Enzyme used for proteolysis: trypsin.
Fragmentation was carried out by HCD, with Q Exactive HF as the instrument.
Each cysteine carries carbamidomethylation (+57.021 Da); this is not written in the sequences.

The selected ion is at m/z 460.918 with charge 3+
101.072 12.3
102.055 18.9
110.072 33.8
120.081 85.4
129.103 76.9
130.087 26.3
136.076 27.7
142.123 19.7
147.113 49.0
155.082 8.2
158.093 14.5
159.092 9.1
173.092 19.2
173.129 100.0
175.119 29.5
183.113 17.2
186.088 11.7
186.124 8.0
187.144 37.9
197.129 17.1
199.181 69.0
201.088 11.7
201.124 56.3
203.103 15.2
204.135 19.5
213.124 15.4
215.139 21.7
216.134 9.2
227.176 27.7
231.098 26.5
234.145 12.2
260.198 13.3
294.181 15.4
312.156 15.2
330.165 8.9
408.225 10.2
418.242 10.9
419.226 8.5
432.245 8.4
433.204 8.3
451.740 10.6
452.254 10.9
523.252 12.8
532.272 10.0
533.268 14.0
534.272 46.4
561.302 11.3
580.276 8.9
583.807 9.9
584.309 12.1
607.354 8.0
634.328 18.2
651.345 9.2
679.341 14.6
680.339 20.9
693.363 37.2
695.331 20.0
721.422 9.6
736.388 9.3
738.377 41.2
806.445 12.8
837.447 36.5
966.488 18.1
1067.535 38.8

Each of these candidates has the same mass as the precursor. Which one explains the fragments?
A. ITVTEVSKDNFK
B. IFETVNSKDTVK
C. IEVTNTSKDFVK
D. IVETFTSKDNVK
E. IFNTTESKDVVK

Answer: A
Matches (b and y ions) = 14 for A, 2 for B, 3 for C, 2 for D and 3 for E.

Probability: 99%
Fragment matches: imm(E) 102.055, imm(F) 120.081, y1-H2O 129.103, y1-NH3 130.087, y1 147.113, a2 187.144, b2-H2O 197.129, b2 215.139, y2 294.181, int. VTE-H2O 312.156, int. VTE 330.165, y3 408.225, y7++ 419.226, y4 523.252, y9++ 534.272, y10++ 583.807, y10++ 13C 584.309, y11++ 634.328, y5 651.345, y6 738.377, y7 837.447, y8 966.488, y9 1067.535